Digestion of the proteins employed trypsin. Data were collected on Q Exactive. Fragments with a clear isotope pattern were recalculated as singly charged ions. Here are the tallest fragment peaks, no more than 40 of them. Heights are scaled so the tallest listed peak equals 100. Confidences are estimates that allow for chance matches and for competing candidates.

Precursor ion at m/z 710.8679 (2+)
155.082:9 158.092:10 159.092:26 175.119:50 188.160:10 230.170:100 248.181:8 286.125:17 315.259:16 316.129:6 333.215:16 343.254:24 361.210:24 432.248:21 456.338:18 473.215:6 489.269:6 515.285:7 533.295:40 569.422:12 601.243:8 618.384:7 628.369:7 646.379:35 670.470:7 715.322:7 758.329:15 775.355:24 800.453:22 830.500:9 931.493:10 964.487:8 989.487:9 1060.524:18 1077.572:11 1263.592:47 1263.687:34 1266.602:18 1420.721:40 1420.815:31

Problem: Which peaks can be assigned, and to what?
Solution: 175.119 y1 | 775.355 y6 | 989.487 y8 | 1060.524 y9 | 361.210 b1 | 432.248 b2 | 533.295 b3 | 646.379 b4 | 800.453 b6 | 931.493 b7 | 158.092 y1-NH3 | 473.215 y3-NH3 | 758.329 y6-NH3 | 515.285 b3-H2O | 628.369 b4-H2O | 333.215 a1 | 618.384 a4 | 1420.721 p | 155.082 int PG | 316.129 int WE | 601.243 int PGMWE | 159.092 imm. W | 230.170 cleaved tag

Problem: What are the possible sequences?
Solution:
  [TMT6plex]-MATLPGMWER (99%)

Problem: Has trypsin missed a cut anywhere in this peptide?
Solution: The peptide contains none.